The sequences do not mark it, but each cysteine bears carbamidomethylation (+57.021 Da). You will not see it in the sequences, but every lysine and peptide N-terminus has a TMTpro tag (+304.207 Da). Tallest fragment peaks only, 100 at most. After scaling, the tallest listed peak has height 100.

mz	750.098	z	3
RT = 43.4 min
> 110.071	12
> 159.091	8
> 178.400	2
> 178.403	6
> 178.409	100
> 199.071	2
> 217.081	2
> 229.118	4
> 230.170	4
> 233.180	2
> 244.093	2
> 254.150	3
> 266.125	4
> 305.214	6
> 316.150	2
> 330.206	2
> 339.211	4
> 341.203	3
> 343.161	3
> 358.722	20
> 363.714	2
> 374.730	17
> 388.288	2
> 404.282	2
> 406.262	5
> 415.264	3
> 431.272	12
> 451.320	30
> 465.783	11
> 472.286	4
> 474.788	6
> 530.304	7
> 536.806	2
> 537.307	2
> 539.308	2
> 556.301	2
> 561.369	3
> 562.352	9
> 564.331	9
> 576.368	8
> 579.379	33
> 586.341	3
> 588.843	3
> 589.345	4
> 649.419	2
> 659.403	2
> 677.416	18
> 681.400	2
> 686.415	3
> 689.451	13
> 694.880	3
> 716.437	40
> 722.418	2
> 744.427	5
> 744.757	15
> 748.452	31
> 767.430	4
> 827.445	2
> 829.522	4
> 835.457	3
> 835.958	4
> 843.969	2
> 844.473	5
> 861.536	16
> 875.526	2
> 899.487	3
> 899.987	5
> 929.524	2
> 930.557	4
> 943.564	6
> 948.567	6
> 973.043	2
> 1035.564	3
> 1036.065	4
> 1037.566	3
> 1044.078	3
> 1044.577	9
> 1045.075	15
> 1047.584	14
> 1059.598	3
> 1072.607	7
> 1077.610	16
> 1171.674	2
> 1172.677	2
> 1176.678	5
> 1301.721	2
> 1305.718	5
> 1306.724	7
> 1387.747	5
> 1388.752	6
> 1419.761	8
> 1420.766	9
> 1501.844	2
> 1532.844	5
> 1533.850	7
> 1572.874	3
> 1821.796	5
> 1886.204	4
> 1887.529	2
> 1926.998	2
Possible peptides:
#1 TGTIALSEVENIHQK - 0.99
Matched intensity: 54%
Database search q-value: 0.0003
From protein: Very large A-kinase anchor protein (CRYBG3, Q68DQ2)
Species: Homo sapiens
Observed mass: 2247.272 Da
Order not shown by the fragments: G2-T3
Fragment assignments: 110.071 is Imm-H, 199.071 is internal SE-H2O, 217.081 is internal SE, 229.118 is internal EV, 244.093 is internal EN, 266.125 is internal HQ, 305.214 is cleaved tag, 316.150 is internal SEV, 343.161 is internal VEN, 358.722 is y3++, 406.262 is b1, 415.264 is y4++, 451.320 is y1, 472.286 is y5++, 536.806 is y6++, 537.307 is y6++ M+1, 561.369 is y2-H2O, 562.352 is y2-NH3, 564.331 is b3, 579.379 is y2, 586.341 is y7++, 649.419 is a4, 659.403 is b4-H2O, 677.416 is b4, 716.437 is y3, 744.427 is p-NH3+++, 748.452 is b5, 829.522 is y4, 835.457 is b13++, 835.958 is b13++ M+1, 861.536 is b6, 899.487 is b14++, 899.987 is b14++ M+1, 930.557 is b7-H2O, 943.564 is y5, 948.567 is b7, 1059.598 is b8-H2O, 1072.607 is y6, 1077.610 is b8, 1171.674 is y7, 1172.677 is y7 M+1, 1176.678 is b9, 1305.718 is b10, 1306.724 is b10 M+1, 1387.747 is y9, 1388.752 is y9 M+1, 1419.761 is b11, 1420.766 is b11 M+1, 1532.844 is b12, 1533.850 is b12 M+1

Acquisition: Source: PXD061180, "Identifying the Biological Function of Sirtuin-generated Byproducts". The sample comes from Homo sapiens. The sample: strain: HCT116; material: cell lysate; extract: soluble fraction after 48-58 °C heat gradient; multiplexed treatments: water control, O-acetyl-ADP-ribose, ADP-ribose, nicotinamide, NAD, AMP (1 mM each). The peptides come from proteins digested with trypsin. Instrument: Orbitrap Fusion Lumos, HCD.